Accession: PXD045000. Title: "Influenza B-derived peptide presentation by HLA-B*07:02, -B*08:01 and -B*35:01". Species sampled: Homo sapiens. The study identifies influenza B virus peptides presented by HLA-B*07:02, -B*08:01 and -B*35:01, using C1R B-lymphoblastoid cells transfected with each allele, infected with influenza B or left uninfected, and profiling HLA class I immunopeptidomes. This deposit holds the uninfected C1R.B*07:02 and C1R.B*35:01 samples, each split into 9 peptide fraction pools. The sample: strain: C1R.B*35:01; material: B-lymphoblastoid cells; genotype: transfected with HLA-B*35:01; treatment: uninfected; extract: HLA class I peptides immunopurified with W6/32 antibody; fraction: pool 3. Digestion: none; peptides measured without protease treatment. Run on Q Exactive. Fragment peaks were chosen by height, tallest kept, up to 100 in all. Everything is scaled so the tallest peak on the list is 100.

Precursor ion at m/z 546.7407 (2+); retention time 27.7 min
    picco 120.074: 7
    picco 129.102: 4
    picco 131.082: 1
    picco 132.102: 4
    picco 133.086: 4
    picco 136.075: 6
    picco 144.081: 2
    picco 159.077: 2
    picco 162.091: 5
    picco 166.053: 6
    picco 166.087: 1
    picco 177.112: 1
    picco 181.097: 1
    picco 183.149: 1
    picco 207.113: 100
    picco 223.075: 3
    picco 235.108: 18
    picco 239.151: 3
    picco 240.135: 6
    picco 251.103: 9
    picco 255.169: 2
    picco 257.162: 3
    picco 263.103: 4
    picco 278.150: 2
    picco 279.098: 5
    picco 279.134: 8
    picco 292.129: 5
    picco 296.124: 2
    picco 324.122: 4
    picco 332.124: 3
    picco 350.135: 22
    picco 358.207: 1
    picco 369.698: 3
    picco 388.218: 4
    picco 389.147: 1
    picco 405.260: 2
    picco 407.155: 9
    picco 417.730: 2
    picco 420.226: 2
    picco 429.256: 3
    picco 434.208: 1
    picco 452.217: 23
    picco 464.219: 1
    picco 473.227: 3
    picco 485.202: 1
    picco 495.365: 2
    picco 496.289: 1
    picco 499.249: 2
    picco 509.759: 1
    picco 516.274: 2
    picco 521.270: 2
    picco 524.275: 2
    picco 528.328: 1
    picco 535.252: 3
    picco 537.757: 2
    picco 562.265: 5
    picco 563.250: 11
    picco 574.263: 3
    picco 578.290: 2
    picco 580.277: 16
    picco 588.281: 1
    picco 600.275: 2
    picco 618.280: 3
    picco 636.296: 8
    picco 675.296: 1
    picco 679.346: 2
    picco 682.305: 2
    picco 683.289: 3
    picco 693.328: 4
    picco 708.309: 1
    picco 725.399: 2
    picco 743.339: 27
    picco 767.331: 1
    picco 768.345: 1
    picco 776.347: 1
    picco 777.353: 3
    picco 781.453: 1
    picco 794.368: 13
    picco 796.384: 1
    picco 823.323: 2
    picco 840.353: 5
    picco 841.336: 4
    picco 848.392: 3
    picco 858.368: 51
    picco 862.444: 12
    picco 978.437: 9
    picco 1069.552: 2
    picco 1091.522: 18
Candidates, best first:
* SFDYQKTGM(+15.99)	99%
PTMs: oxidation on M9 | Molecular formula: C47H69N11O17S | Cleavages seen: 7 of 8 | Taxon: Homo sapiens | Residues the ladder does not order: S1-F2
Fragment assignments:
- 166.053: y(1)+
- 223.075: y(2)+
- 324.122: y(3)+
- 452.217: y(4)+
- 580.277: y(5)+
- 743.339: y(6)+
- 858.368: y(7)+
- 235.108: b(2)+
- 350.135: b(3)+
- 464.219: b(8)++
- 159.077: y(2)-CH4SO+
- 388.218: y(4)-CH4SO+
- 434.208: y(4)-H2O+
- 516.274: y(5)-CH4SO+
- 562.265: y(5)-H2O+
- 563.250: y(5)-NH3+
- 679.346: y(6)-CH4SO+
- 794.368: y(7)-CH4SO+
- 840.353: y(7)-H2O+
- 841.336: y(7)-NH3+
- 332.124: b(3)-H2O+
- 207.113: a(2)+
- 251.103: DY-CO internal
- 257.162: QK internal
- 263.103: FD internal
- 279.098: DY internal
- 292.129: YQ internal
- 358.207: QKT internal
- 407.155: DYQ internal
- 420.226: YQK internal
- 521.270: YQKT internal
- 535.252: DYQK internal
- 136.075: Y immonium